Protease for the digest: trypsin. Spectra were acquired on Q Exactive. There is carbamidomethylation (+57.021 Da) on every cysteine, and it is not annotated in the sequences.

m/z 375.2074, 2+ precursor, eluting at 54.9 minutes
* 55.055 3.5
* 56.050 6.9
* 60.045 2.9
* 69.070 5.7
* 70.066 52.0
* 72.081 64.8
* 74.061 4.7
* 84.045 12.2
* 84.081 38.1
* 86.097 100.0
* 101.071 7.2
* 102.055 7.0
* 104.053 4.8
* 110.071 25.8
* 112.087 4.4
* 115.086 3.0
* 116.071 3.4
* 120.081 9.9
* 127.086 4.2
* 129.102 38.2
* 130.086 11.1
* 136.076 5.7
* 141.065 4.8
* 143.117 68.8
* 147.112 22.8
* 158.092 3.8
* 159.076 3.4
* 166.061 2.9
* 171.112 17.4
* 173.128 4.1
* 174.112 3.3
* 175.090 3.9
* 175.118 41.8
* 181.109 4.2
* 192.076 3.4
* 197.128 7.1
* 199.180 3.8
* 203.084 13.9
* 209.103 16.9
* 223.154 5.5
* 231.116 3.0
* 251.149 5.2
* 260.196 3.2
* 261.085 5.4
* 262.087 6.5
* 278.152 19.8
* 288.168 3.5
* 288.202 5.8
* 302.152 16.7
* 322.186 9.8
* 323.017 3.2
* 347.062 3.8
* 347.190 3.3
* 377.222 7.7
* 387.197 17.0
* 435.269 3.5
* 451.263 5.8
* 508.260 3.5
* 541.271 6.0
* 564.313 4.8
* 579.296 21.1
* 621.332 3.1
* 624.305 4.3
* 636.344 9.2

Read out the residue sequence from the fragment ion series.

The precursor m/z of 375.2074 at charge 2+ translates to a neutral mass of 748.400 Da.

For the y series, read from the C-terminus and start from water plus a proton (19.018):
y1 147.112: +128.094 = K
y2 278.152: +131.040 = M
y3 377.222: +99.070 = V
y4 508.260: +131.038 = M
y5 579.296: +71.036 = A
Step from the final y ion to the whole peptide (MH+): 170.11 = a gap that may be A + V, or G + L/I (this step gives no order)

Combined: [170.11]AMVMK. These steps give only the mass of each gap.

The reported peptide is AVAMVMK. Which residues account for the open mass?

170.11 = AV (calculated 170.106)
Total: 748.398 Da calculated, 748.400 Da from the precursor.

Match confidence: 0.99
Assignments:
  147.112 y1
  278.152 y2
  377.222 y3
  508.260 y4
  579.296 y5
  171.112 b2
  129.102 y1-H2O
  130.086 y1-NH3
  143.117 a2
  302.152 internal-VAM
  72.081 immonium V
  84.081 immonium K-NH3
  104.053 immonium M